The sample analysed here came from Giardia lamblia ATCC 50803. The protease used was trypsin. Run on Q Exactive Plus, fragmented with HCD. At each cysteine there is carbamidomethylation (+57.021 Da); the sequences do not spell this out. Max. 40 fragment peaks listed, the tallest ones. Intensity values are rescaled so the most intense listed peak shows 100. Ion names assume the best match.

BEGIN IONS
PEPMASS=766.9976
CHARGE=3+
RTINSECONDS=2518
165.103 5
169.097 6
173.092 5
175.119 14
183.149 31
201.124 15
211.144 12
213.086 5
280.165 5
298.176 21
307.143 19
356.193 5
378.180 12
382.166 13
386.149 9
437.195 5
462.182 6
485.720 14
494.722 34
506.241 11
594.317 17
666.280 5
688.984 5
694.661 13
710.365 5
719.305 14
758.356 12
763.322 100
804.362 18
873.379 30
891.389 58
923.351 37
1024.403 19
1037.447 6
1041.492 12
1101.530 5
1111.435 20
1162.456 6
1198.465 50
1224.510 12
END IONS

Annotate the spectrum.
173.09 = b2, 183.15 = PI-CO internal, 201.12 = LS internal, 211.14 = PI internal, 280.17 = LSP-H2O internal, 298.18 = LSP internal, 307.14 = y2, 378.18 = y3, 382.17 = y6++, 386.15 = PCQ internal, 437.20 = b8-H2O++, 462.18 = y7++, 485.72 = b9-H2O++, 494.72 = b9++, 506.24 = y4, 763.32 = y6, 804.36 = b7, 873.38 = b8-H2O, 891.39 = b8, 923.35 = y7, 1024.40 = y8, 1101.53 = b10, 1111.44 = y9, 1198.47 = y10

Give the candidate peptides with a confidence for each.
* ATCKDDLSPISSTCPCQACK, near certain, 99%

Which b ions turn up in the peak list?
b2, b7, b8, b9 and b10.